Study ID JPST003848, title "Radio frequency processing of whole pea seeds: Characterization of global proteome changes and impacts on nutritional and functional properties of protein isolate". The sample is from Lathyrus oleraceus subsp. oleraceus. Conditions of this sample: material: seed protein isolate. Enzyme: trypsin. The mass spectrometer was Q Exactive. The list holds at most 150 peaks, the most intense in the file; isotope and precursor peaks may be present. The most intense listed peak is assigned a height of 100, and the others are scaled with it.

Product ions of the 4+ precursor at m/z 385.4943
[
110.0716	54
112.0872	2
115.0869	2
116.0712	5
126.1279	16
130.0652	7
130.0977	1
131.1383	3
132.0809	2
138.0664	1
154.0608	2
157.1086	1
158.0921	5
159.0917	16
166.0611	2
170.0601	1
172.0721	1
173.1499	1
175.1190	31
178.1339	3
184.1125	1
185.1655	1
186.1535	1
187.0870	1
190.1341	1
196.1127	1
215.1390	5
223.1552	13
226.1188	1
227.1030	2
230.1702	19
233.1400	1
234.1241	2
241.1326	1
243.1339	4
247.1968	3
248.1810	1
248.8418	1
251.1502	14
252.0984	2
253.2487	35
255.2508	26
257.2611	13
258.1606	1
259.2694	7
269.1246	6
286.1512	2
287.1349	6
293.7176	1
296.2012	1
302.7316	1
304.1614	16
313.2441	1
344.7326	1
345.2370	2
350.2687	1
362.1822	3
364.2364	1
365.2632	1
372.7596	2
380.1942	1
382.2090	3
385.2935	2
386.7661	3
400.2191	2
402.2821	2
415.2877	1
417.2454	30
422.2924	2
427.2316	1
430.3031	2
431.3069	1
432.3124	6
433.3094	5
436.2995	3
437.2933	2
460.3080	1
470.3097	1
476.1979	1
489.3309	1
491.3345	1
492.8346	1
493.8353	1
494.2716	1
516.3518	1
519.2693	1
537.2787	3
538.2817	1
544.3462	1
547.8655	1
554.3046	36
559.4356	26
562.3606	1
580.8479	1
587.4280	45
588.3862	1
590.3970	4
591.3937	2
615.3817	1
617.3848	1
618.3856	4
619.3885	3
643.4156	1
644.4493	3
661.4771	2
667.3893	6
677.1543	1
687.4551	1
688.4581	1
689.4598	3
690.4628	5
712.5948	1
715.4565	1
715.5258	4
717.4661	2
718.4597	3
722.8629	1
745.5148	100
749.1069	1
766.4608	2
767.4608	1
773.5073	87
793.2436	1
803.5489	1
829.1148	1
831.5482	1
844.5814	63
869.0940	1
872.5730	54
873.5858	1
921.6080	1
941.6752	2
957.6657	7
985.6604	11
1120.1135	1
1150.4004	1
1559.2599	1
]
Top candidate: [TMT6plex]-K[TMT6plex]WVIHIER
Chance of being right: 0.99
Competing matches: none in contention
Theoretical neutral mass: 1537.9499 Da
Error: -1.1 ppm
Backbone bonds with an ion: 7 of 7
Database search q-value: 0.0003
Measured neutral mass: 1537.948 Da
Explained peaks: 110.0716 -> immonium H; 112.0872 -> immonium R-NH3; 126.1279 -> tag reporter; 131.1383 -> tag reporter; 157.1086 -> y1-H2O; 158.0921 -> y1-NH3; 159.0917 -> immonium W; 175.1190 -> y1; 215.1390 -> internal IE-CO; 223.1552 -> internal IH-CO; 230.1702 -> whole tag; 243.1339 -> internal IE; 251.1502 -> internal IH; 286.1512 -> y2-H2O; 287.1349 -> y2-NH3; 304.1614 -> y2; 362.1822 -> internal HIE-H2O; 364.2364 -> internal IHI; 380.1942 -> internal HIE; 400.2191 -> y3-NH3; 417.2454 -> y3; 537.2787 -> y4-NH3; 538.2817 -> y4-NH3 13C; 554.3046 -> y4; 559.4356 -> a1; 587.4280 -> b1; 667.3893 -> y5; 745.5148 -> a2; 766.4608 -> y6; 767.4608 -> y6 13C; 773.5073 -> b2; 844.5814 -> a3; 872.5730 -> b3; 957.6657 -> a4; 985.6604 -> b4